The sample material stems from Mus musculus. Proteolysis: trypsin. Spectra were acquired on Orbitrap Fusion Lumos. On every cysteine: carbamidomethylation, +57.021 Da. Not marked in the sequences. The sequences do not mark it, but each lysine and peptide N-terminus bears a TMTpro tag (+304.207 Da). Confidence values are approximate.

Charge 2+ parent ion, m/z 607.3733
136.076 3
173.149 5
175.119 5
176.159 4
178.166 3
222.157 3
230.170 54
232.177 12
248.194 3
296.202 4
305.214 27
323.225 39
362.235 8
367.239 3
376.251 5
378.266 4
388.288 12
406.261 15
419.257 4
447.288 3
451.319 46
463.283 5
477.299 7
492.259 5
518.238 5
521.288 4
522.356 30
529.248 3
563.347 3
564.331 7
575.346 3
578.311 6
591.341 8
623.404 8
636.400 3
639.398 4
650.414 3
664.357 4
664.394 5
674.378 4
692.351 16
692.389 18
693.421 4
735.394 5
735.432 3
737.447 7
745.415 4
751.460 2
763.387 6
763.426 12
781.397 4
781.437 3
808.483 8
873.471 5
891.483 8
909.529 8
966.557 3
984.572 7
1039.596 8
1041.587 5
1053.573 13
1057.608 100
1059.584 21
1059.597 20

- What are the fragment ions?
  451.319 is y1; 522.356 is y2; 623.404 is y3; 362.235 is b1; 591.341 is b4; 692.389 is b5; 763.426 is b6; 674.378 is b5-18; 745.415 is b6-18; 563.347 is a4; 664.394 is a5; 735.432 is a6; 305.214 is tag ion

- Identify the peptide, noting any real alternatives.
  GASATAK - 85%

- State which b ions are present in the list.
  b1, b4, b5 and b6.

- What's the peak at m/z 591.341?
  m/z: 591.341 | Ion: b4 | Description: the first 4 residues (GASA), charge 1+

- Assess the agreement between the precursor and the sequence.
  Theory gives m/z 607.3734; the error is then -0.2 ppm.